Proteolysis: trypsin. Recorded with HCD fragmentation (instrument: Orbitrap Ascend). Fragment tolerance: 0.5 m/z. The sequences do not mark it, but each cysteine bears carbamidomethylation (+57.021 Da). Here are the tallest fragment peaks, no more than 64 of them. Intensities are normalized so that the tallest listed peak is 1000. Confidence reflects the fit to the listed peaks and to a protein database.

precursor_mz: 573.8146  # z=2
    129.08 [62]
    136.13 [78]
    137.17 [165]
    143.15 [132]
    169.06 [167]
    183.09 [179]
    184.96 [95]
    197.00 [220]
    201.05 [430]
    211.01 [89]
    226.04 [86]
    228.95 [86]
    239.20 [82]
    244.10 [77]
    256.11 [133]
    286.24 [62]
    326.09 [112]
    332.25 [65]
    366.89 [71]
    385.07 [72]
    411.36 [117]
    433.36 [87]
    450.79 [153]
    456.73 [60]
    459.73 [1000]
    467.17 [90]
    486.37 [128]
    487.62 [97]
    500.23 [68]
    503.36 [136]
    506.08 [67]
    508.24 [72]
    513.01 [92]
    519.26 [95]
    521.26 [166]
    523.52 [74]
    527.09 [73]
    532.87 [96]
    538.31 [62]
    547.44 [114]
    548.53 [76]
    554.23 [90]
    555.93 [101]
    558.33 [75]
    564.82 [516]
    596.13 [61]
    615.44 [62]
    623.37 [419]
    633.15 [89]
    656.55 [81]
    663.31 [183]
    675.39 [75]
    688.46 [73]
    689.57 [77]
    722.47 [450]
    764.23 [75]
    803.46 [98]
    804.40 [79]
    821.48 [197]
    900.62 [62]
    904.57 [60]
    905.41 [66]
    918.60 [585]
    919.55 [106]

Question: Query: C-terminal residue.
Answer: That is lysine (K).

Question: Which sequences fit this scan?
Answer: EVPVVHTETK(+8)
Confidence: 0.99

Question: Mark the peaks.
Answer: y(1)-H2O+ (137.17), a(2)+ (201.05), y(2)-NH3+ (239.20), y(2)+ (256.11), b(3)+ (326.09), y(7)++ (411.36), y(8)++ (459.73), y(4)+ (486.37), p-H2O++ (564.82), y(5)+ (623.37), y(6)+ (722.47), y(7)-H2O+ (803.46), y(7)+ (821.48), y(8)-H2O+ (900.62), y(8)+ (918.60), y(8)+ isotope (919.55)

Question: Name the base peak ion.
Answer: The ion at m/z 459.73 is y(8)++, corresponding to the last 8 residues (PVVHTETK), charge 2+.

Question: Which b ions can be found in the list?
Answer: b3.